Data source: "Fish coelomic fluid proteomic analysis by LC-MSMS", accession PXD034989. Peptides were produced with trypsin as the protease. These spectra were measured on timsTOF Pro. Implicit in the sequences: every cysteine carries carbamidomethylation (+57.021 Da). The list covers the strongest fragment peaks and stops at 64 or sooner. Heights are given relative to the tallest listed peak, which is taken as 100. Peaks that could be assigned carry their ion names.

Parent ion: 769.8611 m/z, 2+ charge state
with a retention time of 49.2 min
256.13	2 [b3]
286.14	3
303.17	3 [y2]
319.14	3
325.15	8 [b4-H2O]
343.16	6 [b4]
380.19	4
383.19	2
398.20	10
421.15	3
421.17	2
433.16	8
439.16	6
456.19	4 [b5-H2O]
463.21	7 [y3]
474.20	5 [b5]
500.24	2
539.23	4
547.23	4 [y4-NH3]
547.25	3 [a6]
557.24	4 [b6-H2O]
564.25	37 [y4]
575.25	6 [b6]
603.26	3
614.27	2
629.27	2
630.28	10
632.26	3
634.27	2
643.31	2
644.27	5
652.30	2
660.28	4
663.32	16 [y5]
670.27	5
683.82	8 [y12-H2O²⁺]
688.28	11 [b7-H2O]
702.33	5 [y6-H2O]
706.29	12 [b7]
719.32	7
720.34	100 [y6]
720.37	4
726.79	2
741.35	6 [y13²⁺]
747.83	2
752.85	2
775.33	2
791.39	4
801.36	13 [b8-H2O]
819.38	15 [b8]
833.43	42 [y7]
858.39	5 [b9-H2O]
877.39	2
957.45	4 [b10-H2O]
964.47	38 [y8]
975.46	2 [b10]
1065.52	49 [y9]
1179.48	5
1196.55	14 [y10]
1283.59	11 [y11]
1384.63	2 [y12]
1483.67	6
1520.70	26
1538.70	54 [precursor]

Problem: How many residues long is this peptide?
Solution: A total of 14 residues.

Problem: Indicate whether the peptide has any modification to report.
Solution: No, none.

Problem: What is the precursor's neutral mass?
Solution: The calculation (m/z − 1.00728) × 2 returns 1537.708 Da.

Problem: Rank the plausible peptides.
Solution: GPTSMTMLGVTCQR (prob. 0.99)

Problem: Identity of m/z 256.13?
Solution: mz=256.13; ion=b3; description=the first 3 residues (GPT), charge 1+

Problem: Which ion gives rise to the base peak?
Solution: Ion: y6. m/z: 720.34. Corresponds to the last 6 residues (GVTCQR), charge 1+.

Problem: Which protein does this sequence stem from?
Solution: Plasminogen (GSONMT00071754001, A0A060WHF0, Oncorhynchus mykiss), residues 502 to 515 (other genes whose proteins hold it: 3).